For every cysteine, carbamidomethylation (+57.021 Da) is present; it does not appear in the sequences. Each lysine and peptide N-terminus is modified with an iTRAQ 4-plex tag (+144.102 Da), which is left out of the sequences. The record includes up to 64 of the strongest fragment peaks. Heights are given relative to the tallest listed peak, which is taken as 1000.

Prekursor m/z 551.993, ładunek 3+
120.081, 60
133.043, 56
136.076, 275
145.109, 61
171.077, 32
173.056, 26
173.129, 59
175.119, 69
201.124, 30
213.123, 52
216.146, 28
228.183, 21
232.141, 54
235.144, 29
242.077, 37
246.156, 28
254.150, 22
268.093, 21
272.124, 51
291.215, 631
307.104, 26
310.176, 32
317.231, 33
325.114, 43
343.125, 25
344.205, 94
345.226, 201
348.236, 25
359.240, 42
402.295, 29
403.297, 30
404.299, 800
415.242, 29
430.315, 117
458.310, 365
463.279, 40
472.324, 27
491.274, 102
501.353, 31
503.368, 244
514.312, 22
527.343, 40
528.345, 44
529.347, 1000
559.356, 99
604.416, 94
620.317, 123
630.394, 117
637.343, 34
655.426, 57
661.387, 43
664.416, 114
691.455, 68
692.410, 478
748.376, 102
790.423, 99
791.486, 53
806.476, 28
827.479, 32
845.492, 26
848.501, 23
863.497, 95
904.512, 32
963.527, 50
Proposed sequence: SLIAYVGDSTVLK
Match confidence: 0.99
Not ruled out: none close
Theoretical neutral mass: 1652.9593 Da
Share of listed intensity explained: 72%
Bond coverage: 12 of 12
Protein match: Embigin (Emb, P21995)
Organism: Mus musculus
Neutral mass: 1652.957 Da
Peak identities:
120.081, 60 unknown
133.043, 56 unknown
136.076, 275 Y immonium
145.109, 61 intact tag
171.077, 32 unknown
173.056, 26 internal GD
173.129, 59 internal TV-CO
175.119, 69 unknown
201.124, 30 internal TV
213.123, 52 unknown
216.146, 28 unknown
228.183, 21 unknown
232.141, 54 b1
235.144, 29 unknown
242.077, 37 unknown
246.156, 28 unknown
254.150, 22 unknown
268.093, 21 unknown
272.124, 51 internal VGD
291.215, 631 y1
307.104, 26 unknown
310.176, 32 unknown
317.231, 33 a2
325.114, 43 unknown
343.125, 25 unknown
344.205, 94 unknown
345.226, 201 b2
348.236, 25 unknown
359.240, 42 unknown
402.295, 29 unknown
403.297, 30 unknown
404.299, 800 y2
415.242, 29 unknown
430.315, 117 a3
458.310, 365 b3
463.279, 40 unknown
472.324, 27 unknown
491.274, 102 unknown
501.353, 31 a4
503.368, 244 y3
514.312, 22 unknown
527.343, 40 unknown
528.345, 44 unknown
529.347, 1000 b4
559.356, 99 unknown
604.416, 94 y4
620.317, 123 unknown
630.394, 117 unknown
637.343, 34 unknown
655.426, 57 unknown
661.387, 43 unknown
664.416, 114 a5
691.455, 68 unknown
692.410, 478 b5
748.376, 102 unknown
790.423, 99 unknown
791.486, 53 b6
806.476, 28 y6
827.479, 32 unknown
845.492, 26 y7-H2O
848.501, 23 b7
863.497, 95 y7
904.512, 32 unknown
963.527, 50 b8

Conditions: The biological material was derived from Mus musculus. Recorded for this sample: material: sperm; itraq mix: Cmtm4 knockout and wild type. Protein cleavage by trypsin. Instrument used: Q Exactive.